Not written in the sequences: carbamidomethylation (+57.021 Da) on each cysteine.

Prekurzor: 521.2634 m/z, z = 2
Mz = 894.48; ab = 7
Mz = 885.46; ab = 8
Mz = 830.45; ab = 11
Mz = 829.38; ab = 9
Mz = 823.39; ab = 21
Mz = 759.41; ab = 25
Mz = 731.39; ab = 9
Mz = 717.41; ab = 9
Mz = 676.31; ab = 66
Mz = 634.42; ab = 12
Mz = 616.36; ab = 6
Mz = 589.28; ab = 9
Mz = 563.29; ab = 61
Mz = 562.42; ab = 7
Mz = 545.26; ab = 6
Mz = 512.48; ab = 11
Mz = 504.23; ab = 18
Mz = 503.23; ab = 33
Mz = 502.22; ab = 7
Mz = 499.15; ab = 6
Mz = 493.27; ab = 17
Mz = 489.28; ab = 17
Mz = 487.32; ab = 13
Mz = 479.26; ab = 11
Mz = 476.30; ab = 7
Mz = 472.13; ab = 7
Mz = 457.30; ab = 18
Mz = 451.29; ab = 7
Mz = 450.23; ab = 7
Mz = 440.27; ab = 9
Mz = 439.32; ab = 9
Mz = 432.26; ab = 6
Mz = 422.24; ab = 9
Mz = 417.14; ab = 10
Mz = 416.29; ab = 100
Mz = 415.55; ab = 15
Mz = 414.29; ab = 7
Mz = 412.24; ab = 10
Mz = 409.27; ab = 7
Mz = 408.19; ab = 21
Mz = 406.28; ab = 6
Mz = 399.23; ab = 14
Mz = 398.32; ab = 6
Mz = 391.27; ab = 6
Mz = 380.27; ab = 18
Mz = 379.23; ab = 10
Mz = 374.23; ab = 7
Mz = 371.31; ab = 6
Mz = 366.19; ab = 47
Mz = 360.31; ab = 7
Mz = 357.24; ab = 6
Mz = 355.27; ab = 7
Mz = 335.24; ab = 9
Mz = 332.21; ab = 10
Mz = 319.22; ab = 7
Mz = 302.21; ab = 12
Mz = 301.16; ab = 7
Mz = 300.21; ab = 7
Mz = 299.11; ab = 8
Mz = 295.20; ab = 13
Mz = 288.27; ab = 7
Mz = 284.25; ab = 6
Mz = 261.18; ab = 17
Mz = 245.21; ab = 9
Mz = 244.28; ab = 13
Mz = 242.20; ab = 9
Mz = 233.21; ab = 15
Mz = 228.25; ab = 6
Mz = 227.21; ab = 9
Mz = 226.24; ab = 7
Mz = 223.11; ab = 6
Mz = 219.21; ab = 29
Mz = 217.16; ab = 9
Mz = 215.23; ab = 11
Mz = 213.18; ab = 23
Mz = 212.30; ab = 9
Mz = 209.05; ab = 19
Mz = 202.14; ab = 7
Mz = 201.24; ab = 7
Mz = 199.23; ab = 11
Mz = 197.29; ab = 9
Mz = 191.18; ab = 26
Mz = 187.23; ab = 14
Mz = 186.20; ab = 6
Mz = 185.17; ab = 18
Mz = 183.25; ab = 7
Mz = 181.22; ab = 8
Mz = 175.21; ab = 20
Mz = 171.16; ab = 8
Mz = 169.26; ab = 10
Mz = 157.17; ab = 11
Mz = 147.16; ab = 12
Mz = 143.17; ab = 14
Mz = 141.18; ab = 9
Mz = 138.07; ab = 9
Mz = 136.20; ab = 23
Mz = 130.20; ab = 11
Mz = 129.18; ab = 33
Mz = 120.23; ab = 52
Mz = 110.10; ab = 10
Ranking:
1. FAM[Oxidation]LFPGSR - 99%
Theoretical neutral mass: 1040.5113 Da | Observed mass: 1040.512 Da | Order not shown by the fragments: G7-S8
Fragment ions: 157.17 -> y1-H2O; 175.21 -> y1; 191.18 -> a2; 201.24 -> b2-H2O; 219.21 -> b2; 302.21 -> y3-NH3; 319.22 -> y3; 366.19 -> b3; 398.32 -> y4-H2O; 416.29 -> y4; 417.14 -> y4 M+1; 479.26 -> b4; 512.48 -> prec-H2O++; 545.26 -> y5-H2O; 563.29 -> y5; 676.31 -> y6; 823.39 -> y7; 894.48 -> y8

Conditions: The sample was taken from Salmonella phage SPN3US. The sample: material: cells; medium: M9CA medium with glucose. The proteins underwent trypsin digestion. The spectra were recorded on Orbitrap Fusion Lumos. Fragment tolerance: 0.5 m/z.